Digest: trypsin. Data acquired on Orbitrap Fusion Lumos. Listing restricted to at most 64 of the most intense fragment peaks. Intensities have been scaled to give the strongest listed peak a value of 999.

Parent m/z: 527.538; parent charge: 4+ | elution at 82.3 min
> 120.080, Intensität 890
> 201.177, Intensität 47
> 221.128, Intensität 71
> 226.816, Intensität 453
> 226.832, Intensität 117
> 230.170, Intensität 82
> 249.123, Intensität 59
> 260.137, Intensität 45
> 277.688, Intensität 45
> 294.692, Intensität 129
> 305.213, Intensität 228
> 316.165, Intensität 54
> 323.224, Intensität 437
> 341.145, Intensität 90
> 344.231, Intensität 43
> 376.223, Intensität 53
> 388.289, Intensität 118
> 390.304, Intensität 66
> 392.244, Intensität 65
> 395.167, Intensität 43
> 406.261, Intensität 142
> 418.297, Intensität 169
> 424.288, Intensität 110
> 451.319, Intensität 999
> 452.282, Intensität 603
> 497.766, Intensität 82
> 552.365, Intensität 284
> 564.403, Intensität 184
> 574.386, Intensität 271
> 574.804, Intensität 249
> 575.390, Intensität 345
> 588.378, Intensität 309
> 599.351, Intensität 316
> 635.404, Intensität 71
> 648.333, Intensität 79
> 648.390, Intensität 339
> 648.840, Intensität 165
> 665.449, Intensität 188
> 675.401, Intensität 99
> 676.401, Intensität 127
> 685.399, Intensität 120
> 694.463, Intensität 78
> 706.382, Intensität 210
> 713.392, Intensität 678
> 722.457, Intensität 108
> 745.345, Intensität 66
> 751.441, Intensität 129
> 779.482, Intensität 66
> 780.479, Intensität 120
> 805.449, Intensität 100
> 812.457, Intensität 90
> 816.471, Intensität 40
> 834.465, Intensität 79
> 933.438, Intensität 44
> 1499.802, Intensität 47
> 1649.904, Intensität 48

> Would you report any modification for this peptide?
Yes. Present: a TMTpro tag on the N-terminus and a TMTpro tag on K12.

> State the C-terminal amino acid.
Lysine, symbol K.

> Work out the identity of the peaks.
451.319 y1
588.378 y2
294.692 y2^2+
751.441 y3
376.223 y3^2+
497.766 y5^2+
574.804 y7^2+
648.333 y8^2+
452.282 b1
599.351 b2
713.392 b3
812.457 b4
424.288 a1
685.399 a3
341.145 internal PNE
120.080 imm F
305.213 tag ion

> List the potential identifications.
* (tmtpro)-FFNVFGPNEYHK(tmtpro) - 99%